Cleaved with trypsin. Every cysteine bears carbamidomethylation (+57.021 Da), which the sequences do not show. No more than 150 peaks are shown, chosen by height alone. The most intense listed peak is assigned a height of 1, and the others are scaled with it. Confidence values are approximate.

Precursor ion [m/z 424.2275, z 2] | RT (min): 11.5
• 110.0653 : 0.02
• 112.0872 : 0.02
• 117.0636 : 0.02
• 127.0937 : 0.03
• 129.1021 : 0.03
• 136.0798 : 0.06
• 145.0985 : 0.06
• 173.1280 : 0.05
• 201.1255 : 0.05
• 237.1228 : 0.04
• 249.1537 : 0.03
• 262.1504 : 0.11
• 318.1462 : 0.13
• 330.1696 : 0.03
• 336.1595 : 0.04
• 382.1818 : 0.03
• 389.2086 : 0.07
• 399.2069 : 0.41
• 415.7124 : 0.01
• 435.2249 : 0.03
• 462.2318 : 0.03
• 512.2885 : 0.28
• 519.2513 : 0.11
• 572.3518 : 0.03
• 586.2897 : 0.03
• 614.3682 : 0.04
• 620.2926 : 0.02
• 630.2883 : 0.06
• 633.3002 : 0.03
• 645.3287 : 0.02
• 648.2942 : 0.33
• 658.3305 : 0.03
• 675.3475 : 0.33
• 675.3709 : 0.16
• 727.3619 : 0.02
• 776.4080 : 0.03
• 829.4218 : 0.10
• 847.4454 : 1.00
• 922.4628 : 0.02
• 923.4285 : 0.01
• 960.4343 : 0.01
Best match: ATYIHSR
Confidence: 90%
Modified residues: none; Formula: C37H58N12O11; Explained intensity: 38%; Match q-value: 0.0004; Measured neutral mass: 846.440 Da
Interpreted peaks: y(3) at 399.2069, y(5) at 675.3475, y(4) at 512.2885, b(3)-18 at 318.1462, y(2) at 262.1504, a(2) at 145.0985, b(3) at 336.1595, y(5)-17 at 658.3305, y(3)-17 at 382.1818, b(5) at 586.2897, y(6) at 776.4080, Imm-R-17 at 112.0872, precursor-17(2+) at 415.7124